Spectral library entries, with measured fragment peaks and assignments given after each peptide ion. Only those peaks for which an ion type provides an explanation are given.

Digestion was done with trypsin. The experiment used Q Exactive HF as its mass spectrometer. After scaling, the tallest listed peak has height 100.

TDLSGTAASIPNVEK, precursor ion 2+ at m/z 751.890
129.102 77 y1-H2O
130.086 14 y1-NH3
147.113 16 y1
189.087 18 a2
199.071 12 b2-H2O
217.081 44 b2
258.145 12 y2-H2O
311.172 27 int. PNV
375.222 10 y3
440.213 20 int. PNVE
586.319 100 y5
786.428 15 y7
857.470 16 y8
928.500 8 y9
Est. probability: 0.99

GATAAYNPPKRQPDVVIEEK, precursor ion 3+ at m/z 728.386
129.066 9 b2
129.102 100 y1-H2O
129.113 9 imm(R)
130.066 7 y2-NH3++
130.087 26 y1-NH3
136.076 43 imm(Y)
147.113 27 y1
212.103 48 b3-H2O
226.120 16 int. ATA-H2O
230.114 32 b3
244.132 14 int. ATA
258.145 28 y2-H2O
276.156 22 y2
283.140 26 b4-H2O
301.154 10 b4
309.156 8 int. NPP
354.180 11 b5-H2O
372.185 13 b5
387.188 17 y3-H2O
405.201 11 y3
518.282 14 y4
716.418 8 y6
767.933 13 y13++
Est. probability: 0.99

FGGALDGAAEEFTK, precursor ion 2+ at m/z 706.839
120.081 100 imm(F)
129.102 38 y1-H2O
130.086 12 y1-NH3
147.113 23 y1
177.102 11 a2
186.087 14 int. GGA
205.097 28 b2
248.160 13 y2
262.118 50 b3
299.172 7 int. GGAL
305.161 15 a4
333.156 13 b4
395.229 10 y3
653.309 8 y5
724.351 12 y6
852.409 16 y8
967.433 15 y9
Est. probability: 0.99

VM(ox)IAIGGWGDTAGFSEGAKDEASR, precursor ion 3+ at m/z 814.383
120.081 12 imm(F)
157.133 10 int. IA-CO
159.092 34 imm(W)
173.092 4 int. TA
175.119 10 y1
183.113 6 b2-CH4SO
185.129 9 int. IA
233.132 9 int. M(ox)I-CO
244.109 5 int. GW
247.111 100 b2
261.126 12 int. M(ox)I
262.150 5 y2
274.101 7 int. GDT
296.196 4 b3-CH4SO
301.128 7 int. GGW
332.163 23 int. M(ox)IA
333.188 11 y3
358.152 6 int. GGWG
359.135 4 int. WGD
360.197 45 b3
367.235 8 b4-CH4SO
403.237 3 a4
431.233 36 b4
462.232 28 y4
577.257 13 y5
705.350 9 y6
713.327 4 y14++
776.391 5 y7
833.414 26 y8
949.406 4 y19++
962.453 10 y9
1041.480 5 y21++
1049.489 31 y10
1196.555 8 y11
1253.578 30 y12
1324.614 18 y13
1425.657 8 y14
1426.656 9 y14 isotope
1597.703 8 y16
1598.705 9 y16 isotope
Est. probability: 0.99

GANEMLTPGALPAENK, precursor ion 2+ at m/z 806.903
129.102 88 y1-H2O
130.087 29 y1-NH3
147.113 42 y1
226.082 11 b3-NH3
226.119 31 int. PGA
243.109 11 b3
244.128 13 y2-NH3
261.156 19 y2
339.203 11 int. PGAL
372.148 13 b4
375.133 9 int. NEM
390.199 19 y3
412.182 15 int. PAEN
558.288 100 y5
896.487 55 y9
997.532 15 y10
Est. probability: 0.99

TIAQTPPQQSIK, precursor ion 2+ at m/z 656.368
129.102 59 y1-H2O
130.086 11 y1-NH3
147.113 17 y1
173.129 12 int. SI-CO
187.144 100 a2
197.130 5 b2-H2O
200.103 26 int. AQ
201.124 5 int. SI
212.102 11 int. QT-H2O
215.139 42 b2
226.118 5 int. PQ
230.113 9 int. QT
242.186 7 y2-H2O
283.139 10 int. AQT-H2O
286.177 7 b3
301.151 11 int. AQT
323.170 11 int. PPQ
354.177 6 int. PQQ
451.232 14 int. PPQQ
475.285 7 y4
603.350 5 y5
651.346 8 int. PPQQSI
700.396 23 y6
779.438 8 y7-H2O
797.451 96 y7
898.495 19 y8
1097.596 6 y10
Est. probability: 0.99